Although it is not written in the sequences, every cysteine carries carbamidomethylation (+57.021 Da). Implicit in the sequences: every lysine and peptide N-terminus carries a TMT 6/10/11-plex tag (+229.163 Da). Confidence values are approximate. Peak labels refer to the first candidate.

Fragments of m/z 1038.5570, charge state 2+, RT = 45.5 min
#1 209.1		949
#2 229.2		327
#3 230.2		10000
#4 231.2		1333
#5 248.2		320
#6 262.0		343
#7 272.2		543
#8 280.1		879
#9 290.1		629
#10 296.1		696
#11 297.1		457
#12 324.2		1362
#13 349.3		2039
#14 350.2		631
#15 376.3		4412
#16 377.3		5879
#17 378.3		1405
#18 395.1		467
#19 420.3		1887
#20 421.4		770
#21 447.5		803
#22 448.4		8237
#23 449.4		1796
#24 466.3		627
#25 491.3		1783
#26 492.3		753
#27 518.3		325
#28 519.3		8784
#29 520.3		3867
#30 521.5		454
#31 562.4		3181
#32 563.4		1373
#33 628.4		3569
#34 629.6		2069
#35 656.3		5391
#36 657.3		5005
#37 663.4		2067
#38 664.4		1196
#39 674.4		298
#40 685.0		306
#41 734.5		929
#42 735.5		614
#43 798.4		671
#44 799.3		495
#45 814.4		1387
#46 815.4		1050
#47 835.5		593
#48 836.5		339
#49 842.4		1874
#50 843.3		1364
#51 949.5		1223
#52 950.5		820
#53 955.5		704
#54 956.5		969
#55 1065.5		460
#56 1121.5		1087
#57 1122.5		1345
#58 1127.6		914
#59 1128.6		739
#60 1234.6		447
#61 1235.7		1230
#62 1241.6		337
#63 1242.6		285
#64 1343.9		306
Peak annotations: 376.3 y1 +K, 562.4 y2 +W, 663.4 y3 +T, 734.5 y4 +A, 835.5 y5 +T, 949.5 y6 +N, 1121.5 y8 +GD, 1234.6 y9 +L, 377.3 b1 +F, 448.4 b2 +A, 519.3 b3 +A, 656.3 b4 +H, 842.4 b5 +W, 955.5 b6 +L, 1127.6 b8 +GD, 1241.6 b9 +N, 349.3 a1, 420.3 a2, 491.3 a3, 628.4 a4, 814.4 a5, 378.3 b1 M+1, 449.4 b2 M+1, 520.3 b3 M+1, 563.4 y2 M+1, 836.5 y5 M+1, 950.5 y6 M+1, 1128.6 b8 M+1, 1242.6 b9 M+1
Candidates: {"FAAHWLGDNTATWK": "99%"}
Molecular formula: C92[13C]8H144N22[15N]2O24
Calculated mass: 2075.0994 Da
Intensity explained: 63%
Backbone bonds with an ion: 12 of 13
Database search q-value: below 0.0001
Observed mass: 2075.099 Da
Order taken from the database: G7-D8

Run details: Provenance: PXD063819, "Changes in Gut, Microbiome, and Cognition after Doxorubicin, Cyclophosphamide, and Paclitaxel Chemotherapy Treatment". Taxon: Mus musculus. Protein reduced, alkylated, chloroform/methanol extracted, trypsin digested, TMT 10-plex labelled and pooled; high-pH reversed-phase fractionation into 18 super-fractions; nanoLC C18 on Orbitrap Eclipse with SPS-MS3 reporter quantification. Digestion of the proteins employed trypsin. Instrument | Orbitrap Eclipse. MS2 resolution: low (0.5 m/z tolerance).